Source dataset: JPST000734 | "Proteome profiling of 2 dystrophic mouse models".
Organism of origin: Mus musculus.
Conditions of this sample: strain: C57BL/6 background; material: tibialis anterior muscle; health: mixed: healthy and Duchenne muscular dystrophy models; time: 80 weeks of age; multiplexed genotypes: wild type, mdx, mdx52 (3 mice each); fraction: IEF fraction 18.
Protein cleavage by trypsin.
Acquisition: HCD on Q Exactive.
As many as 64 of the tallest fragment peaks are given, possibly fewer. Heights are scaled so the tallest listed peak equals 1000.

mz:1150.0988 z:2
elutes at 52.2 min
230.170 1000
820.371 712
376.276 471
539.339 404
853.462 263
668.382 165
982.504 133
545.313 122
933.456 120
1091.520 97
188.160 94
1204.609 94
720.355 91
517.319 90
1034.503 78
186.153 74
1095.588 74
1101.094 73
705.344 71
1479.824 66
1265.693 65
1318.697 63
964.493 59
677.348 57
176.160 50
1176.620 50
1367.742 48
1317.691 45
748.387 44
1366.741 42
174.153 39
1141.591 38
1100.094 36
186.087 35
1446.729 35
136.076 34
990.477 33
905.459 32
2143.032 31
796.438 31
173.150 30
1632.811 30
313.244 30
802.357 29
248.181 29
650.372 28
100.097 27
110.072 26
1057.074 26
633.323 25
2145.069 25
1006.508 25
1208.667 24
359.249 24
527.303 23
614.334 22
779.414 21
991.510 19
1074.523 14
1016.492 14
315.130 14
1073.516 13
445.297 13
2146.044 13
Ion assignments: y1 +K[TMT6plex] (376.276); y2 +Y (539.339); y3 +E (668.382); y4 +Q (796.438); y5 +G (853.462); y6 +E (982.504); y7 +I (1095.588); y8 +L (1208.667); y9 +G (1265.693); y10 +T (1366.741); y11 +I (1479.824); b2 +[TMT6plex]-SK[Succinyl] (545.313); b3 +C[Carbamidomethyl] (705.344); b4 +D (820.371); b5 +I (933.456); b6 +T (1034.503); b7 +G (1091.520); b8 +L (1204.609); b9 +I (1317.691); b10 +E (1446.729); y1-NH3 (359.249); y3-H2O (650.372); y4-NH3 (779.414); y6-H2O (964.493); b2-H2O (527.303); b4-H2O (802.357); b6-H2O (1016.492); b7-H2O (1073.516); a2 (517.319); a3 (677.348); a5 (905.459); a6 (1006.508); a8 (1176.620); parent-NH3++ (1141.591); internal GQ (186.087); internal EGQ (315.130); imm Y (136.076); intact tag (230.170); b7-H2O isotope (1074.523); b9 isotope (1318.697); y10 isotope (1367.742)
Sequence: [TMT6plex]-SK[Succinyl]C[Carbamidomethyl]DITGLIEGQEYK[TMT6plex]
How sure: probable
Runners-up: none found
Mods: a TMT 6/10/11-plex tag on the N-terminus, succinylation on K2, carbamidomethylation on C3 and a TMT 6/10/11-plex tag on K15
Chemical formula: C94[13C]8H165N21[15N]2O34S
Theoretical neutral mass: 2298.1819 Da
Backbone bonds with an ion: 13 of 14
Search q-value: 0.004
Protein's organism: Mus musculus
Residues whose order the peaks leave open: S1-K2